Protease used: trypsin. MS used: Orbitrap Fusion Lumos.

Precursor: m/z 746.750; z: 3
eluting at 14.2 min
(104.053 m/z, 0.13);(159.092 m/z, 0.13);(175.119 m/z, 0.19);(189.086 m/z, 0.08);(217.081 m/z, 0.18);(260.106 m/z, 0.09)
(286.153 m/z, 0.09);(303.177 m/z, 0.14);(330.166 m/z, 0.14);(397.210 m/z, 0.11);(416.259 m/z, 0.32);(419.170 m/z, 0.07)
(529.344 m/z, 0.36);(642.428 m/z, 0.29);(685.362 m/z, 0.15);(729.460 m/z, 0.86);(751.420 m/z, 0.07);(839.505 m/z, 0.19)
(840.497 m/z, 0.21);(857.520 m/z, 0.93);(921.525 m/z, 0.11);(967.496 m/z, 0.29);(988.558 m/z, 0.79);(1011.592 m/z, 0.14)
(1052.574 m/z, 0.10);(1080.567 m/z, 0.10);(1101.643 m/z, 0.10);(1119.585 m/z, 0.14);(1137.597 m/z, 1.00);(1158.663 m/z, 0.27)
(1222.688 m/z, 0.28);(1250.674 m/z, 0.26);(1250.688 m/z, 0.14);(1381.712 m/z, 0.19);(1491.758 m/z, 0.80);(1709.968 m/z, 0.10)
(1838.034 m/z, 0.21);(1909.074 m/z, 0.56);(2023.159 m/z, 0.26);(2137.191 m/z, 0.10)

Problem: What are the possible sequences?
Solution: TDLAQRPANLGLMQSLLLQR
Conf.: 0.99

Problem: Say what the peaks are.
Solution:
104.053  imm(M)
175.119  y1
189.086  a2
217.081  b2
260.106  int. MQ
286.153  y2-NH3
303.177  y2
330.166  b3
416.259  y3
529.344  y4
642.428  y5
685.362  b6
729.460  y6
839.505  y7-H2O
840.497  y7-NH3
857.520  y7
967.496  b9
988.558  y8
1011.592  y18++
1080.567  b10
1101.643  y9
1119.585  b11-H2O
1137.597  b11
1158.663  y10
1222.688  a12
1250.688  b12
1381.712  b13
1491.758  b14-H2O
1709.968  y15
1838.034  y16
1909.074  y17
2137.191  y19

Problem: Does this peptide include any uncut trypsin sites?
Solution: Missed sites: 0.

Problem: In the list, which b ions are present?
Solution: b2, b3, b6, b9, b10, b11, b12 and b13.

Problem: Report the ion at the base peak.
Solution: m/z 1137.597 represents b11, namely the first 11 residues (TDLAQRPANLG), charge 1+.